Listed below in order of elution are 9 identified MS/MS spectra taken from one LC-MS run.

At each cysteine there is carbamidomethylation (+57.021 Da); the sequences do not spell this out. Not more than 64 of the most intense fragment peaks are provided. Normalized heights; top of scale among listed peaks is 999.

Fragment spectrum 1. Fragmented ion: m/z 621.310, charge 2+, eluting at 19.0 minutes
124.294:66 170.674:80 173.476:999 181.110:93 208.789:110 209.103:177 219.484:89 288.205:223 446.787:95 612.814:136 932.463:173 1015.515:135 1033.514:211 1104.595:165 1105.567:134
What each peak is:
288.21 y2
932.46 y8
1033.51 y9
209.10 b2
1015.52 y9-H2O
181.11 a2
Suggested sequence: HATVVSDEDIR (confidence 90%)
Modifications: none; Monoisotopic mass: 1240.6048 Da; Intensity explained: 35%; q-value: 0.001; Protein's organism: Schizosaccharomyces japonicus; Observed mass: 1240.605 Da

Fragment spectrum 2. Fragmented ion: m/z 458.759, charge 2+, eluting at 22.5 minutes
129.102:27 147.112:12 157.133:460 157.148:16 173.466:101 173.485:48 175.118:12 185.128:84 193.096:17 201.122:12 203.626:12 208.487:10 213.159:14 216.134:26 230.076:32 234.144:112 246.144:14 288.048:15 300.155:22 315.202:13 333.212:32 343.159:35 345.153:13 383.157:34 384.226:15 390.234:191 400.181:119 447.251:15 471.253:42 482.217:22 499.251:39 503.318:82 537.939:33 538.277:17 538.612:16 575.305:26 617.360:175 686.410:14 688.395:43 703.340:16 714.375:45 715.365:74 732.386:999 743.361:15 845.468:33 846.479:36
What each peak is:
147.11 y1
234.14 y2
333.21 y3
390.23 y4
503.32 y5
617.36 y6
732.39 y7
845.47 y8
185.13 b2
300.16 b3
129.10 y1-H2O
216.13 y2-H2O
315.20 y3-H2O
714.38 y7-H2O
715.37 y7-NH3
157.13 a2
230.08 int(DN)
343.16 int(IDN)
384.23 int(NIGV)
400.18 int(DNIG)
Suggested sequence: AIDNIGVSK (confidence 99%)
Modifications: none; Monoisotopic mass: 915.5025 Da; Intensity explained: 80%; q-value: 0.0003; Protein's organism: Schizosaccharomyces japonicus; Observed mass: 915.503 Da

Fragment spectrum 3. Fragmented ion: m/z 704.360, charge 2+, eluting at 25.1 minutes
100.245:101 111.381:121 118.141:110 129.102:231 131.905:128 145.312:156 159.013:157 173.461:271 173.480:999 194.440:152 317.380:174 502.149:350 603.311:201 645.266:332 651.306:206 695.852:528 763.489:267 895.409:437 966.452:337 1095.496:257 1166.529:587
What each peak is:
603.31 y5
895.41 y7
966.45 y8
1095.50 y9
1166.53 y10
695.85 precursor-NH3^2+
Suggested sequence: KLAEAYEGEEIR (confidence 90%)
Modifications: none; Monoisotopic mass: 1406.7042 Da; Intensity explained: 38%; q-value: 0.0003; Protein's organism: Schizosaccharomyces japonicus; Observed mass: 1406.705 Da

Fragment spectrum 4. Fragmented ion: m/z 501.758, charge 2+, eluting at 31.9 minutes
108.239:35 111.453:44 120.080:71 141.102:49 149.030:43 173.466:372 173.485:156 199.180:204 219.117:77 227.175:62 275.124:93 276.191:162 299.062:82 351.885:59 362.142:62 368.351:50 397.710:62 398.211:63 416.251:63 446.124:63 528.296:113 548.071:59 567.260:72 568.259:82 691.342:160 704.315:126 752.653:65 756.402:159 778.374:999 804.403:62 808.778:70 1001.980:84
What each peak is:
528.30 y4
756.40 y6
362.14 b3
219.12 a2
120.08 immonium F
Suggested sequence: M[+15.9949]VDIPHFK (confidence 90%)
Modifications: oxidation on M1; Monoisotopic mass: 1001.5004 Da; Intensity explained: 12%; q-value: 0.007; Protein's organism: Schizosaccharomyces japonicus; Observed mass: 1001.501 Da

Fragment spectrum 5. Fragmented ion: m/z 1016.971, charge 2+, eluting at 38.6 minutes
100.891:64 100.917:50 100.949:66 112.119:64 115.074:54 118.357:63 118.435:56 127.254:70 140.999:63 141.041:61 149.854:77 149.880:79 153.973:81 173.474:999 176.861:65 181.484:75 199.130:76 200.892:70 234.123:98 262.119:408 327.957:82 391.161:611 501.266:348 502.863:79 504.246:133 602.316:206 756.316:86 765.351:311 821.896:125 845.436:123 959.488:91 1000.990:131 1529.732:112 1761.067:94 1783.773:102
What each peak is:
501.27 y4
602.32 y5
845.44 y8
765.35 y14^2+
821.90 y15^2+
262.12 b2
391.16 b3
504.25 b4
234.12 a2
Suggested sequence: NFELPAEEEEATATPEQK (confidence 90%)
Modifications: none; Monoisotopic mass: 2031.9273 Da; Intensity explained: 45%; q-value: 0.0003; Protein's organism: Schizosaccharomyces japonicus; Observed mass: 2031.927 Da

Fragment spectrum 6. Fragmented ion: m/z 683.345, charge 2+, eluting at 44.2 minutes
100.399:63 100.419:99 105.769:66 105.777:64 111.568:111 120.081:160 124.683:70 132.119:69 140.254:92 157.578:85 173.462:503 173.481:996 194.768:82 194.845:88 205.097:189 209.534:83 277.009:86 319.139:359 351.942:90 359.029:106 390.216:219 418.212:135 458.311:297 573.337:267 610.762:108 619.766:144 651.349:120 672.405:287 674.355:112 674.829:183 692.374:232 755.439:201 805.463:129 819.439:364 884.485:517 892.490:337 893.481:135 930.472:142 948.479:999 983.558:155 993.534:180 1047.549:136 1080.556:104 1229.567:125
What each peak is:
458.31 y4
573.34 y5
672.41 y6
819.44 y7
948.48 y8
1047.55 y9
205.10 b2
319.14 b3
418.21 b4
755.44 y7-CH4SO
884.49 y8-CH4SO
930.47 y8-H2O
983.56 y9-CH4SO
390.22 a4
651.35 precursor-CH4SO^2+
674.83 precursor-NH3^2+
120.08 immonium F
Suggested sequence: FGNVEM[+15.9949]VDGLLR (confidence 99%)
Modifications: oxidation on M6; Monoisotopic mass: 1364.6758 Da; Intensity explained: 52%; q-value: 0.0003; Protein's organism: Schizosaccharomyces japonicus; Observed mass: 1364.675 Da

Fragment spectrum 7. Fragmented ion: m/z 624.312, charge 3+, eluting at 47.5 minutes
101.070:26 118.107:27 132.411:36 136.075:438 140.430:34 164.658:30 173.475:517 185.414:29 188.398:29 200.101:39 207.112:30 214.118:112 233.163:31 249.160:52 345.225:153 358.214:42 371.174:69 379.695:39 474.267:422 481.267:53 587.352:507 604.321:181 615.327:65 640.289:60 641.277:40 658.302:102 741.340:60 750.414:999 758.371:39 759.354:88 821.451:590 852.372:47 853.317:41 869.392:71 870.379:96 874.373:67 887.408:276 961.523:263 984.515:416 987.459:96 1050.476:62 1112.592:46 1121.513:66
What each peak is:
345.23 y3
474.27 y4
587.35 y5
750.41 y6
821.45 y7
984.52 y8
214.12 b2
658.30 b6
759.35 b7
887.41 b8
1050.48 b9
1121.51 b10
640.29 b6-H2O
641.28 b6-NH3
741.34 b7-H2O
869.39 b8-H2O
870.38 b8-NH3
101.07 immonium Q
136.08 immonium Y
Suggested sequence: VNLDTDTQYAYLEGIR (confidence 99%)
Modifications: none; Monoisotopic mass: 1869.9109 Da; Intensity explained: 71%; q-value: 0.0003; Observed mass: 1869.914 Da

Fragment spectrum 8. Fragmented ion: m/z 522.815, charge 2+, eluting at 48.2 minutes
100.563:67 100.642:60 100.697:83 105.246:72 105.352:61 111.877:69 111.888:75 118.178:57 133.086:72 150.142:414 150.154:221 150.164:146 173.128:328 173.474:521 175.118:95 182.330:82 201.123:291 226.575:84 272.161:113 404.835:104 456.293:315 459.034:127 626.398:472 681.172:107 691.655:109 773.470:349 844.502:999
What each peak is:
175.12 y1
456.29 y4
626.40 y6
773.47 y7
844.50 y8
201.12 b2
272.16 b3
173.13 a2
Suggested sequence: TVAFGIPALR (confidence 99%)
Modifications: none; Monoisotopic mass: 1043.6128 Da; Intensity explained: 54%; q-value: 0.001; Protein's organism: Schizosaccharomyces japonicus; Observed mass: 1043.615 Da

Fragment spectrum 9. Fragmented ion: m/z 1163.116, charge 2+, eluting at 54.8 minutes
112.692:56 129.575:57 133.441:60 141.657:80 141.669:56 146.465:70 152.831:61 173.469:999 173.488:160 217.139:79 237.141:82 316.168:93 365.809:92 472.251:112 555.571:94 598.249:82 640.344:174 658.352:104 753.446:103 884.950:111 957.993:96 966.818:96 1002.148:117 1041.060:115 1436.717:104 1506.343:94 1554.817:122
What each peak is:
472.25 y4
1554.82 y13
884.95 y15^2+
1041.06 y19^2+
316.17 b3
658.35 b7
640.34 b7-H2O
753.45 b8-H2O
217.14 a2
Suggested sequence: MIALGATLPSVELWENKPNNK (confidence 90%)
Modifications: none; Monoisotopic mass: 2324.2199 Da; Intensity explained: 29%; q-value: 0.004; Protein's organism: Schizosaccharomyces japonicus; Observed mass: 2324.217 Da

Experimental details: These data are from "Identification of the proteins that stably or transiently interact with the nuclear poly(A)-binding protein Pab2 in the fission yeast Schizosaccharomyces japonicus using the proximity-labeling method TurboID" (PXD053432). Sample from Schizosaccharomyces japonicus. Sample details: material: vegetative cells; genotype: Pab2-TurboID fusion; treatment: bait: Pab2-TurboID proximity labeling; extract: streptavidin enrichment of biotinylated proteins. Proteolysis: trypsin. Which instrument and fragmentation? Orbitrap Fusion and HCD.